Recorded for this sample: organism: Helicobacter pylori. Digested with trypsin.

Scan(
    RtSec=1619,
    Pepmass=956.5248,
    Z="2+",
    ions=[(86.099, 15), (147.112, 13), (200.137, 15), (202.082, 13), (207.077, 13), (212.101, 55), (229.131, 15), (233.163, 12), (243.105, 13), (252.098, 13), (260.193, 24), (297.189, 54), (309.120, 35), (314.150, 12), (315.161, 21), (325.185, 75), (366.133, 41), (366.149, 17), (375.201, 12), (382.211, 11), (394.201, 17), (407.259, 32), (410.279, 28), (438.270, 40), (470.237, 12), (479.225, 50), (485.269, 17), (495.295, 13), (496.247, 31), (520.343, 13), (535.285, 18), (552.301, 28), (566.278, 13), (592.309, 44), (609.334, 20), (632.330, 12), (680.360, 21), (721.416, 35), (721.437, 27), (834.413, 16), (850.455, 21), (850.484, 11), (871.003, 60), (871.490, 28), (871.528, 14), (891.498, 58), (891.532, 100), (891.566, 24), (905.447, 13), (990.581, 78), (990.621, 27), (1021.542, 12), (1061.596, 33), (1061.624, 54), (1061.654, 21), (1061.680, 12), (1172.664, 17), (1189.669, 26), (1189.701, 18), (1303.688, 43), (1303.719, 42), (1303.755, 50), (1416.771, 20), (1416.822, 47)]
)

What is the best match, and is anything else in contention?
GNPGGLLNQAVGLSNLFIK
Conf.: secure

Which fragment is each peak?
mz,ion
86.10,immonium L/I
147.11,y1
202.08,int. SN
212.10,int. NP
252.10,b3-NH3
260.19,y2
309.12,b4-NH3
325.19,int. PGGL
366.13,b5-NH3
375.20,int. NLF
407.26,y3
438.27,int. PGGLL
479.23,b6-NH3
496.25,b6
520.34,y4
592.31,b7-NH3
609.33,b7
721.42,y6
834.41,b9-NH3
871.00,y17++
891.53,y8
905.45,b10-NH3
990.58,y9
1021.54,b11
1061.62,y10
1172.66,y11-NH3
1189.70,y11
1303.76,y12
1416.82,y13

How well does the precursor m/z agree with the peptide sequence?
Calculated m/z 956.5362 implies an error of -11.9 ppm.

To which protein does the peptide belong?
Peptidase S41 (B0X56_03870, A0ABD6QXG8, Helicobacter pylori), residues 246 to 264; the same sequence is also encoded elsewhere (other genes: 37).

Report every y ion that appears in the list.
y1, y2, y3, y4, y6, y8, y9, y10, y11, y12, y13 and y17.